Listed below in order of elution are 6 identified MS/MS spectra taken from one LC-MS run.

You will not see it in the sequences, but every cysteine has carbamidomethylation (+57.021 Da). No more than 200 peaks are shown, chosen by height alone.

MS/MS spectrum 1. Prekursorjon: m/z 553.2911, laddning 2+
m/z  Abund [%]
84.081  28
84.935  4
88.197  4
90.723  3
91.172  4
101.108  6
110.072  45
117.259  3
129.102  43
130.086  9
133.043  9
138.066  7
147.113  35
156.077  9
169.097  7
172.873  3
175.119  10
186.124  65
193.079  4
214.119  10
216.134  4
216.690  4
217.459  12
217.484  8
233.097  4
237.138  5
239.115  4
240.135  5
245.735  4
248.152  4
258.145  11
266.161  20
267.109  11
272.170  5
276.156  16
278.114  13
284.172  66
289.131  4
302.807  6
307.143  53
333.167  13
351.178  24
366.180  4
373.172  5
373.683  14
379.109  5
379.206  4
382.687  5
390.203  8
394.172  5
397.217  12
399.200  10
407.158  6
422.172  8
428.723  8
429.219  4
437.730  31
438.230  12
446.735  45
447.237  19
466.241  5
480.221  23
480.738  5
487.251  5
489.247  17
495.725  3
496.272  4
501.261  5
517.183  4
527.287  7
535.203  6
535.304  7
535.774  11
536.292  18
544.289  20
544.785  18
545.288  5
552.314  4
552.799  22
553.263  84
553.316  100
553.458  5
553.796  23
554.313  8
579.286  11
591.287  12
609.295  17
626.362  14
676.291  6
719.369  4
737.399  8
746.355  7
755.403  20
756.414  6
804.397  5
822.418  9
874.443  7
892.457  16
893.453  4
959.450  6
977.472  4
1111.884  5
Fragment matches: 284.172 -> y(2), 186.124 -> a(2), 446.735 -> y(7)(2+), 110.072 -> imm. H, 129.102 -> y(1)-18, 147.113 -> y(1), 437.730 -> y(7)-18(2+), 84.081 -> imm. K-17, 351.178 -> b(3), 480.221 -> b(4), 266.161 -> y(2)-18, 544.289 -> precursor-18(2+), 755.403 -> y(6), 447.237 -> y(7)(2+) M+1, 892.457 -> y(7), 626.362 -> y(5), 333.167 -> b(3)-18, 438.230 -> y(7)-18(2+) M+1, 267.109 -> HE internal, 579.286 -> b(5), 214.119 -> b(2), 399.200 -> y(3), 822.418 -> b(7), 130.086 -> y(1)-17, 737.399 -> y(6)-18, 874.443 -> y(7)-18, 527.287 -> y(4), 101.108 -> imm. K, 804.397 -> b(7)-18, 893.453 -> y(7) M+1, 496.272 -> y(8)(2+), 239.115 -> HE-28 internal, 366.180 -> VHE internal
Best match: NVHEVKDHK, secure

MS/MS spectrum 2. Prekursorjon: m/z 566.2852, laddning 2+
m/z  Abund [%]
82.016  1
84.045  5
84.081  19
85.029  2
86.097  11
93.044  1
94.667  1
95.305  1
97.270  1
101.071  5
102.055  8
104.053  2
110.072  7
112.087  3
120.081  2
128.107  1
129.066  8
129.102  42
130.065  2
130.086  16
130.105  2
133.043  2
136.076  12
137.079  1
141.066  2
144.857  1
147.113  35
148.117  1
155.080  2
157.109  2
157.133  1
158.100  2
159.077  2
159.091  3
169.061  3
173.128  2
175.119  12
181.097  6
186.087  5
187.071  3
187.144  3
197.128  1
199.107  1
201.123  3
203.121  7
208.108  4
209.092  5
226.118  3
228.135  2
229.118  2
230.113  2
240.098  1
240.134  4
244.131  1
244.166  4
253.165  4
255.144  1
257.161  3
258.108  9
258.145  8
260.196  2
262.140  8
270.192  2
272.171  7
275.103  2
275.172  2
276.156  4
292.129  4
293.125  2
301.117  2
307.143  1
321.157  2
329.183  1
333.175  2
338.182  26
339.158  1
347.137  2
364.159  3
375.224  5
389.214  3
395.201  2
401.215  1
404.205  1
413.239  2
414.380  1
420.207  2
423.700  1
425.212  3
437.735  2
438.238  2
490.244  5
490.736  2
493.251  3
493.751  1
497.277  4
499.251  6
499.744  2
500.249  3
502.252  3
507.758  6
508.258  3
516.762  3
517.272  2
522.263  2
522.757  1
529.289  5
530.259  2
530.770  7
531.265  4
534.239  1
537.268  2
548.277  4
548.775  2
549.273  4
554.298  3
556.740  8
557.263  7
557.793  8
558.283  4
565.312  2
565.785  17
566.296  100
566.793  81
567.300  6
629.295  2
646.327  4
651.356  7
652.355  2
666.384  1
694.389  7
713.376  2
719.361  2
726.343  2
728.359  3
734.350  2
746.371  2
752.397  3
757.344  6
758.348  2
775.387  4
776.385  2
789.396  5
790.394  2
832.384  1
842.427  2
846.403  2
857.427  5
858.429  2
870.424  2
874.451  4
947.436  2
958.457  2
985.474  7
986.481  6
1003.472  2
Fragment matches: 129.102 -> y(1)-18, 147.113 -> y(1), 84.081 -> imm. K-17, 130.086 -> y(1)-17, 86.097 -> imm. L/I, 258.108 -> b(3), 129.066 -> b(2), 102.055 -> imm. E, 262.140 -> y(2), 530.770 -> y(9)(2+), 985.474 -> b(9), 986.481 -> b(9) M+1, 757.344 -> b(7), 84.045 -> imm. E-18, 857.427 -> y(7)-17, 375.224 -> y(3), 101.071 -> a(2), 490.244 -> y(4), 775.387 -> y(6), 874.451 -> y(7), 112.087 -> imm. R-17, 500.249 -> VERD internal, 502.252 -> y(8)(2+), 493.251 -> y(8)-18(2+), 758.348 -> b(7) M+1, 858.429 -> y(7)-17 M+1, 870.424 -> b(8), 437.735 -> y(7)(2+), 438.238 -> y(7)(2+) M+1, 776.385 -> y(6) M+1, 130.105 -> y(1)-18 M+1, 230.113 -> a(3), 522.263 -> y(9)-17(2+), 240.098 -> b(3)-18, 493.751 -> y(8)-18(2+) M+1, 244.131 -> y(2)-18, 148.117 -> y(1) M+1
Best match: AGEVERDLDK, secure
Source protein: Plectin (Plec, Q9QXS1); Protein's organism: Mus musculus

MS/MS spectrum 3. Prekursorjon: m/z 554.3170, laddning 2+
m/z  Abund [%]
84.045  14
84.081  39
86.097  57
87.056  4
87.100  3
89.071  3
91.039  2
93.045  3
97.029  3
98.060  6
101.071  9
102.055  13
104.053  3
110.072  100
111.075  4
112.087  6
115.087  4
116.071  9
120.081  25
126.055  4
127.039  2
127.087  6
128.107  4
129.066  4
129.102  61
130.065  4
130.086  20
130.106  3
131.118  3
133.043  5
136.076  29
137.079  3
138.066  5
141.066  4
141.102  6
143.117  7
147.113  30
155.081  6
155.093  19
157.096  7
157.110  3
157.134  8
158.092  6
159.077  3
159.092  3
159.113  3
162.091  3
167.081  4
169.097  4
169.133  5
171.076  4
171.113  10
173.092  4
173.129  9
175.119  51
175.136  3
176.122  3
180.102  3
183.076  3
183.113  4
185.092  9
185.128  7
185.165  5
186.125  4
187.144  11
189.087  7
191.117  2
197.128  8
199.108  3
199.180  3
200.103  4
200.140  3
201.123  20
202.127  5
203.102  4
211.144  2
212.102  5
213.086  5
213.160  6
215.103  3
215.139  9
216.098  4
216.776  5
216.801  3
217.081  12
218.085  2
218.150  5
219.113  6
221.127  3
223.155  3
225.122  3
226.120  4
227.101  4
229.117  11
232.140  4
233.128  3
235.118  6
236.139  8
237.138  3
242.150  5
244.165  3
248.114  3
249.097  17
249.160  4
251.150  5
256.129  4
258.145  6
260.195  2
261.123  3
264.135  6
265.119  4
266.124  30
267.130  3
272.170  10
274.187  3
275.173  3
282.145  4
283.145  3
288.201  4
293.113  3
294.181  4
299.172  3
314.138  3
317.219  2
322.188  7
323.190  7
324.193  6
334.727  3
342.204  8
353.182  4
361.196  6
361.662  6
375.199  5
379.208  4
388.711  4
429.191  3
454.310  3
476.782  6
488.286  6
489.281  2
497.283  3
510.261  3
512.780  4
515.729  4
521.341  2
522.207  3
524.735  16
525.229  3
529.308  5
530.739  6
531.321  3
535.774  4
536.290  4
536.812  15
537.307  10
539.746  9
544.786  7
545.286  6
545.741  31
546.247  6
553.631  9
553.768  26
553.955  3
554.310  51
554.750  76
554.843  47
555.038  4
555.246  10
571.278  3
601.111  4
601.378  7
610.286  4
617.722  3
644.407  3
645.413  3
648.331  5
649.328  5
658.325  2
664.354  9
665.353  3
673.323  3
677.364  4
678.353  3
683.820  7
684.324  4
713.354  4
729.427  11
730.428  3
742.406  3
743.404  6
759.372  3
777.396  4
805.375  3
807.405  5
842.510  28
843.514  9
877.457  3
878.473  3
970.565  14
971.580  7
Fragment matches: 110.072 -> imm. H, 86.097 -> imm. L/I, 175.119 -> y(1), 266.124 -> b(2), 842.510 -> y(7), 249.097 -> b(2)-17, 84.045 -> imm. E-18, 970.565 -> y(8), 102.055 -> imm. E, 729.427 -> y(6), 101.071 -> imm. Q, 843.514 -> y(7) M+1, 158.092 -> y(1)-17, 488.286 -> y(4), 112.087 -> imm. R-17, 361.196 -> b(3)-18, 476.782 -> y(8)-18(2+), 375.199 -> y(3), 111.075 -> imm. H M+1, 379.208 -> b(3), 248.114 -> b(2)-18, 87.100 -> imm. L/I M+1, 176.122 -> y(1) M+1, 157.110 -> y(1)-18, 267.130 -> b(2) M+1, 730.428 -> y(6) M+1
Best match: HQLQLLAER, secure
Source protein: Glutamine--tRNA ligase (Qars1, Q8BML9); Protein's organism: Mus musculus

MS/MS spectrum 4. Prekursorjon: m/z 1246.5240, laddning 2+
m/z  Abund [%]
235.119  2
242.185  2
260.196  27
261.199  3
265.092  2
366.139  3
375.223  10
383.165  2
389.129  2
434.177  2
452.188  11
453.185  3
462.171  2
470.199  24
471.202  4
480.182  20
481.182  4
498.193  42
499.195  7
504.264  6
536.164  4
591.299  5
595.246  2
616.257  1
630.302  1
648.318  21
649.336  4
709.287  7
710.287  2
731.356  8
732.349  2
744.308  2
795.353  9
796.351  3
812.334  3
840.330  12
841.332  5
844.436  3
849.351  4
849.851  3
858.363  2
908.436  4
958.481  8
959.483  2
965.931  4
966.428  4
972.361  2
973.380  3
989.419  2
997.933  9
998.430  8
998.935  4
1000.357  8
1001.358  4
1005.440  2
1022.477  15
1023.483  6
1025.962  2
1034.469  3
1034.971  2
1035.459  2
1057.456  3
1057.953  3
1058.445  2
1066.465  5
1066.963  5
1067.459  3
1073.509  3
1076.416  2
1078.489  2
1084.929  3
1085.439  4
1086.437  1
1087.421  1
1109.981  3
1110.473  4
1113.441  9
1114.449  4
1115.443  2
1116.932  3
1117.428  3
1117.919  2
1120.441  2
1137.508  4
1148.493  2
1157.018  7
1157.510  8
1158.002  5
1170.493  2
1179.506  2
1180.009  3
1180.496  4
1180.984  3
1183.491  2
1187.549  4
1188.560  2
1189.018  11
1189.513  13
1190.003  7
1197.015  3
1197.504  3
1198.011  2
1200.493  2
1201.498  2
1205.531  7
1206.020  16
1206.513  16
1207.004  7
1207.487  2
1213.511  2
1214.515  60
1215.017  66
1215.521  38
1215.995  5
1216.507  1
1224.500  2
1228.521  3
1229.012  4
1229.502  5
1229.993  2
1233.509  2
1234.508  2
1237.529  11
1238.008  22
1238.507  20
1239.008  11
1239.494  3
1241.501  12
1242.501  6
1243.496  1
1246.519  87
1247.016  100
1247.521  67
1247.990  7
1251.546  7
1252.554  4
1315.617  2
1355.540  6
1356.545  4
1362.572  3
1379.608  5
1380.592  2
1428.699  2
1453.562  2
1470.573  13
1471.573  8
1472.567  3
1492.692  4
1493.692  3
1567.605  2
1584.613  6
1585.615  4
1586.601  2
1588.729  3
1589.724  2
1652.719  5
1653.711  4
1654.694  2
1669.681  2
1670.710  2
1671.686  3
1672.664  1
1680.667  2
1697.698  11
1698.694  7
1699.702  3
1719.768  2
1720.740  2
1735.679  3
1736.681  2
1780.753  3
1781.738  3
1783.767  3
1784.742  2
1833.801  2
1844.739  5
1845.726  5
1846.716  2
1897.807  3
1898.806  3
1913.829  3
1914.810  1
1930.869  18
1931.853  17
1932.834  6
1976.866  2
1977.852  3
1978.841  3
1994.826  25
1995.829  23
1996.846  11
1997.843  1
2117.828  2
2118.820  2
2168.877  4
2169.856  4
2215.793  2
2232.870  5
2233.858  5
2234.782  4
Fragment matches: 1247.016 -> precursor(2+) M+1, 1246.519 -> precursor(2+), 1247.521 -> precursor(2+) M+2, 498.193 -> b(5), 260.196 -> y(2), 470.199 -> a(5), 1238.008 -> precursor-17(2+), 648.318 -> y(6), 1238.507 -> precursor-17(2+) M+1, 480.182 -> b(5)-18, 1930.869 -> y(17)-64, 1022.477 -> y(9), 1470.573 -> b(13), 1189.513 -> y(21)(2+) M+1, 840.330 -> b(8), 1241.501 -> b(11), 1237.529 -> precursor-18(2+), 1239.008 -> precursor-17(2+) M+2, 1697.698 -> b(15), 1189.018 -> y(21)(2+), 375.223 -> y(3), 795.353 -> y(7), 1113.441 -> b(10), 997.933 -> y(17)(2+), 998.430 -> y(17)(2+) M+1, 1000.357 -> b(9), 958.481 -> y(9)-64, 731.356 -> y(7)-64, 1471.573 -> b(13) M+1, 1157.510 -> y(21)-64(2+) M+1, 1251.546 -> y(11), 709.287 -> b(7), 1698.694 -> b(15) M+1, 499.195 -> b(5) M+1, 1157.018 -> y(21)-64(2+), 1355.540 -> b(12), 1242.501 -> b(11) M+1, 1584.613 -> b(14), 504.264 -> y(4), 1023.483 -> y(9) M+1, 2233.858 -> b(20) M+1, 2232.870 -> b(20), 1652.719 -> y(14), 1844.739 -> b(16), 1066.963 -> y(18)(2+) M+1, 1066.465 -> y(18)(2+), 1158.002 -> y(21)-64(2+) M+2, 841.332 -> b(8) M+1, 1379.608 -> y(12), 591.299 -> y(5), 1187.549 -> y(11)-64, 1137.508 -> y(10), 481.182 -> b(5)-18 M+1, 1114.449 -> b(10) M+1, 908.436 -> y(8), 1585.615 -> b(14) M+1, 998.935 -> y(17)(2+) M+2, 1180.496 -> y(21)-17(2+), 1653.711 -> y(14) M+1, 1001.358 -> b(9) M+1, 471.202 -> a(5) M+1, 1252.554 -> y(11) M+1, 1110.473 -> y(19)(2+) M+1, 1492.692 -> y(13), 965.931 -> y(17)-64(2+), 966.428 -> y(17)-64(2+) M+1, 1356.545 -> b(12) M+1, 849.351 -> b(15)(2+), 1180.009 -> y(21)-18(2+), 1588.729 -> y(14)-64, 1034.469 -> y(18)-64(2+), 844.436 -> y(8)-64, 796.351 -> y(7) M+1, 1472.567 -> b(13) M+2, 1116.932 -> b(20)(2+), 1117.428 -> b(20)(2+) M+1, 812.334 -> a(8), 1057.953 -> y(18)-18(2+) M+1, 1362.572 -> y(12)-17, 1073.509 -> y(10)-64, 1897.807 -> y(16), 261.199 -> y(2) M+1, 849.851 -> b(15)(2+) M+1, 1699.702 -> b(15) M+2, 1057.456 -> y(18)-18(2+), 1109.981 -> y(19)(2+), 1493.692 -> y(13) M+1, 1898.806 -> y(16) M+1, 1783.767 -> y(15), 1067.459 -> y(18)(2+) M+2, 595.246 -> b(6), 1428.699 -> y(13)-64, 1315.617 -> y(12)-64, 1719.768 -> y(15)-64, 1976.866 -> y(17)-18, 383.165 -> GTSH internal, 959.483 -> y(9)-64 M+1, 242.185 -> y(2)-18, 2118.820 -> b(19) M+1, 972.361 -> a(9), 1188.560 -> y(11)-64 M+1, 235.119 -> HP internal, 1589.724 -> y(14)-64 M+1, 1833.801 -> y(16)-64, 710.287 -> b(7) M+1, 2117.828 -> b(19), 1034.971 -> y(18)-64(2+) M+1, 1680.667 -> b(15)-17, 389.129 -> GSED internal, 989.419 -> y(17)-17(2+), 1213.511 -> a(11), 616.257 -> PNMCL internal, 630.302 -> y(6)-18, 1243.496 -> b(11) M+2
Best match: DGTSHPNMCLQNDNLM(ox)GSEDLK, secure
Source protein: Pyrethroid hydrolase Ces2e (Ces2e, Q8BK48); Protein's organism: Mus musculus

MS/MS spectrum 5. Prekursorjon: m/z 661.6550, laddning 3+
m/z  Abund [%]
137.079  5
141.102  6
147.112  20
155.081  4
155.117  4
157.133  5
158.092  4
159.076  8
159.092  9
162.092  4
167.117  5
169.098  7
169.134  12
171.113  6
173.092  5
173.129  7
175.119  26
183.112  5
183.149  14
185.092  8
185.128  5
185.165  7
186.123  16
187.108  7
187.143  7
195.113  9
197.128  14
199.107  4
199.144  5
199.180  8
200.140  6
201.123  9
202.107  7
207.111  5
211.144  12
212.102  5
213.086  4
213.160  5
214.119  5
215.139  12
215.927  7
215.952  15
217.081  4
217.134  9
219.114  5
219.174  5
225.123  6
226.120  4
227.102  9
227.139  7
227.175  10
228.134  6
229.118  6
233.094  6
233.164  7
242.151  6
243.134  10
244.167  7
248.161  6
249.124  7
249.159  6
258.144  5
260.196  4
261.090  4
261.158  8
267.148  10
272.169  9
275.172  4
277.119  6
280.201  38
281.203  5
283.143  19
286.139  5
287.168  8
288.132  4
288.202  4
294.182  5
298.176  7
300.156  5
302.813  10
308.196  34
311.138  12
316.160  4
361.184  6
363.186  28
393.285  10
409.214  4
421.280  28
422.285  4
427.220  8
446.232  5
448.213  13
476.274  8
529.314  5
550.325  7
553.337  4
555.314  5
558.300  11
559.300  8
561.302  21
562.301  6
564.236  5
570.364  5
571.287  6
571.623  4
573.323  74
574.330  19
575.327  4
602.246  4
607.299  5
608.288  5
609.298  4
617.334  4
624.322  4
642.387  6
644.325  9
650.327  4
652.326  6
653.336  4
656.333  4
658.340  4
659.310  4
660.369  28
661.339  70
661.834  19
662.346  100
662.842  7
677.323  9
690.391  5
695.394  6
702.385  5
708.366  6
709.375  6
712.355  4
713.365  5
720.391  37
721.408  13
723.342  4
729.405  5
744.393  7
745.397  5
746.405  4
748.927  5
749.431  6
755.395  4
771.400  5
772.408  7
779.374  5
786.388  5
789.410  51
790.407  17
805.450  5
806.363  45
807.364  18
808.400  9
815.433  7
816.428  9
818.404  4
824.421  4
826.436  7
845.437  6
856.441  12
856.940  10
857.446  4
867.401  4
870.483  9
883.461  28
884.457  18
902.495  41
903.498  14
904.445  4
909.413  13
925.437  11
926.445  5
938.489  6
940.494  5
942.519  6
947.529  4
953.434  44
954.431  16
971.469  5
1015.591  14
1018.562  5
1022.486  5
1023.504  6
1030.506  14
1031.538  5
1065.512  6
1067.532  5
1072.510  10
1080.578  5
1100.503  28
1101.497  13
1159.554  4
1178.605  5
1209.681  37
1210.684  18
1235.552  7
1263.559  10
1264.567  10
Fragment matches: 573.323 -> y(5), 806.363 -> b(6), 953.434 -> b(7), 720.391 -> y(6), 883.461 -> y(7), 363.186 -> y(3), 1100.503 -> b(8), 147.112 -> y(1), 574.330 -> y(5) M+1, 884.457 -> y(7) M+1, 807.364 -> b(6) M+1, 954.431 -> b(7) M+1, 1101.497 -> b(8) M+1, 925.437 -> a(7), 1264.567 -> b(9) M+1, 1263.559 -> b(9), 1072.510 -> a(8), 677.323 -> b(5), 476.274 -> y(4), 427.220 -> PISE internal, 287.168 -> y(5)(2+), 298.176 -> PIS internal, 562.301 -> RYIE internal, 555.314 -> y(5)-18, 702.385 -> y(6)-18, 564.236 -> b(4), 926.445 -> a(7) M+1, 173.092 -> y(3)-18(2+), 258.144 -> y(2)-18, 659.310 -> b(5)-18, 217.081 -> a(2)
Best match: EDRYIEFFYFPISEK, secure
Source protein: CMP-N-acetylneuraminate-beta-galactosamide-alpha-2,3-sialyltransferase 4 (St3gal4, Q91Y74); Protein's organism: Mus musculus

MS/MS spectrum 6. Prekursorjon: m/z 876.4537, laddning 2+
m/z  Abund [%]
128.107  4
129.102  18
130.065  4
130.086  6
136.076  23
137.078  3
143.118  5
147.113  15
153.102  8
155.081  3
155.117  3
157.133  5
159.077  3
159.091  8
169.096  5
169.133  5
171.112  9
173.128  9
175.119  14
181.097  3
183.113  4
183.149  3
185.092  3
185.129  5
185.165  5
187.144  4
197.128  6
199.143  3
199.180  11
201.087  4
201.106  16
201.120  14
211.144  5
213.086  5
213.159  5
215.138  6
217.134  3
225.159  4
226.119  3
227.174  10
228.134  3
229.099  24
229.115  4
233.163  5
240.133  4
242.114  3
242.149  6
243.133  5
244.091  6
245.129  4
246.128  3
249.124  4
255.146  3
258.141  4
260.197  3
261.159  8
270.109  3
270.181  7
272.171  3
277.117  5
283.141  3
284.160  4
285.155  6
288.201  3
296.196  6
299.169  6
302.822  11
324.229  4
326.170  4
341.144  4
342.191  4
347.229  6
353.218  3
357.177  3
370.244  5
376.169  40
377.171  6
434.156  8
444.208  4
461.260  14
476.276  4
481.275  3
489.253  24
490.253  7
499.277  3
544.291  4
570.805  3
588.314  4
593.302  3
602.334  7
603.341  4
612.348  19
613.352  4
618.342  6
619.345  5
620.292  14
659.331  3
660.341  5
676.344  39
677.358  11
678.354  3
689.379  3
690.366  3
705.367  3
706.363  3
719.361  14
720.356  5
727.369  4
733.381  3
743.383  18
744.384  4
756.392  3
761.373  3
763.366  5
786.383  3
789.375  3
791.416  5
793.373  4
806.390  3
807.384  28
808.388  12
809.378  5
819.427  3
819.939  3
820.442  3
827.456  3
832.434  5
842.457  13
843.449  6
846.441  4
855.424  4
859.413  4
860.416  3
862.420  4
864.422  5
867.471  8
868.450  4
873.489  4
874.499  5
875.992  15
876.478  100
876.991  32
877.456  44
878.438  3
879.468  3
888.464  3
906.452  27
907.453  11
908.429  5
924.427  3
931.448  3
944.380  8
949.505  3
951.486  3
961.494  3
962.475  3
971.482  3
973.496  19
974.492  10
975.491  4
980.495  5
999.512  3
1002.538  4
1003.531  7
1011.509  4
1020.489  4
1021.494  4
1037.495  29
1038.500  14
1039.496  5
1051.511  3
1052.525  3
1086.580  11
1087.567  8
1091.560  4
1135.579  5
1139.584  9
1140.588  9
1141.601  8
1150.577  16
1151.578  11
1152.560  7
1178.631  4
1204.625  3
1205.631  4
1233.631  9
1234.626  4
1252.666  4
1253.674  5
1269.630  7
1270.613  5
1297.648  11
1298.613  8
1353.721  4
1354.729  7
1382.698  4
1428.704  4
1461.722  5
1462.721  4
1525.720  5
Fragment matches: 376.169 -> PMF internal, 676.344 -> y(6), 1037.495 -> y(9), 807.384 -> y(7), 906.452 -> y(8), 489.253 -> LPMF internal, 612.348 -> y(6)-64, 973.496 -> y(9)-64, 743.383 -> y(7)-64, 1150.577 -> y(10), 1038.500 -> y(9) M+1, 719.361 -> PMFLMV internal, 175.119 -> y(1), 620.292 -> PMFLM internal, 842.457 -> y(8)-64, 808.388 -> y(7) M+1, 1086.580 -> y(10)-64, 199.180 -> a(2), 1297.648 -> y(11), 1151.578 -> y(10) M+1, 907.453 -> y(8) M+1, 227.174 -> b(2), 974.492 -> y(9)-64 M+1, 490.253 -> LPMF internal M+1, 602.334 -> b(5), 377.171 -> PMF internal M+1, 763.366 -> y(13)(2+), 1039.496 -> y(9) M+2, 1525.720 -> y(13), 744.384 -> y(7)-64 M+1, 613.352 -> y(6)-64 M+1, 245.129 -> y(2)-17, 324.229 -> b(3), 603.341 -> b(5) M+1, 975.491 -> y(9)-64 M+2, 1428.704 -> y(12), 789.375 -> y(7)-18
Best match: LLPMFLMVMPGM(ox)ISR, probable

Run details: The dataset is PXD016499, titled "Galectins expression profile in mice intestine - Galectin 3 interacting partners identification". The biological material was derived from Mus musculus. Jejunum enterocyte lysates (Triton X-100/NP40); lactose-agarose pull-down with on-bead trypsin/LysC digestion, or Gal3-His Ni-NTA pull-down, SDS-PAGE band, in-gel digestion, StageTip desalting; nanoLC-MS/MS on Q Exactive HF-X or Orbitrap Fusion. Conditions of this sample: strain: C57BL/6; material: jejunum enterocytes. Enzyme used for proteolysis: trypsin. Precursor fragmentation: HCD.